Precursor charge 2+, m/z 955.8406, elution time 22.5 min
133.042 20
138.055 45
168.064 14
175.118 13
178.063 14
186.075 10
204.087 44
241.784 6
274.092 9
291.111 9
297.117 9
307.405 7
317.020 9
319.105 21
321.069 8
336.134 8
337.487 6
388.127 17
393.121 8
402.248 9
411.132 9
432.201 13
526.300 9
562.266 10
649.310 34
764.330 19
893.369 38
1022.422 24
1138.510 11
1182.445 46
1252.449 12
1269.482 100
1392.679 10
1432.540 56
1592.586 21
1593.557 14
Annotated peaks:
1269.48	y10+
1432.54	y11+
1182.45	y9+
893.37	y7+
649.31	y5+
1022.42	y8+
319.11	b3+
1592.59	y12+
133.04	imm. C(cam)
764.33	y6+
175.12	y1+
1252.45	y10-NH3+
562.27	y4+
411.13	int C[+57.0215]YS
291.11	a3+
402.25	y3+
321.07	int C[+57.0215]C[+57.0215]
393.12	int C[+57.0215]YS-H2O
Interpretation: TGC[+57.0215]C[+57.0215]YSC[+57.0215]EEDSC[+57.0215]QVR [0.99]
Modifications: carbamidomethylation on C3, carbamidomethylation on C4, carbamidomethylation on C7 and carbamidomethylation on C12 | Elemental formula: C71H111N23O31S4 | Monoisotopic mass: 1909.6699 Da | Precursor mass error: -1.7 ppm | Explained intensity: 64% | Bond coverage: 11 of 14 | Protein match: Mucin-5B (MUC5B, Q9HC84)

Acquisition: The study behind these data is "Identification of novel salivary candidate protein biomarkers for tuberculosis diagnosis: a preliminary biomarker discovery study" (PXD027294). Sample species: Homo sapiens. Sample conditions: material: saliva. The peptides result from digestion with trypsin. Instrument and fragmentation method: Q Exactive, HCD.